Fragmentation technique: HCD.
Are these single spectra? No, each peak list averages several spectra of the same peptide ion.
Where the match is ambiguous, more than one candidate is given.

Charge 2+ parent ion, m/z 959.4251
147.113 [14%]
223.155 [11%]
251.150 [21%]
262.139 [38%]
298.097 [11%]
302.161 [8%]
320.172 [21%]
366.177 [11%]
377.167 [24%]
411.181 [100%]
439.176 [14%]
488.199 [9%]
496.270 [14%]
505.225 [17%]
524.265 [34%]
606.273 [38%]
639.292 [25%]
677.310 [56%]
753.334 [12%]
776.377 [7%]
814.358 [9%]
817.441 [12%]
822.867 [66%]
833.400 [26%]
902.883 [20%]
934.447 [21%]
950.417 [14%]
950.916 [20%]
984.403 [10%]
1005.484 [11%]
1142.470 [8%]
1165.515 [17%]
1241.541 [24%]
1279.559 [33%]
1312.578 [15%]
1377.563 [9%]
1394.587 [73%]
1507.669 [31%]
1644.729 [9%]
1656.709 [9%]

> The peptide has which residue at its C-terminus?
That is lysine (K).

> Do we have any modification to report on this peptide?
Yes, it bears carbamidomethylation on C2, deamidation on N5 and carbamidomethylation on C7.

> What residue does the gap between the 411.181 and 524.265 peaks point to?
gap=113.084; residue=leucine or isoleucine (L/I); residue mass=113.084

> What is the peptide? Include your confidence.
IC(cam)HLN(deam)NC(cam)ATGVATQDDK, confident, 98%

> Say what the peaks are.
147.113 is y1, 223.155 is internal HL-28, 251.150 is internal HL, 262.139 is y2, 298.097 is internal C(cam)H, 366.177 is internal HLN(deam), 377.167 is y3, 411.181 is b3, 488.199 is y4-17, 496.270 is a4, 505.225 is y4, 524.265 is b4, 606.273 is y5, 639.292 is b5, 677.310 is y6, 753.334 is b6, 776.377 is y7, 814.358 is y15-17^2, 822.867 is y15^2, 833.400 is y8, 902.883 is y16^2, 934.447 is y9, 950.417 is precursor-18^2, 950.916 is precursor-17^2, 984.403 is b8, 1005.484 is y10, 1142.470 is b10, 1165.515 is y11, 1241.541 is b11, 1279.559 is y12, 1312.578 is b12, 1377.563 is y13-17, 1394.587 is y13, 1507.669 is y14, 1644.729 is y15, 1656.709 is b15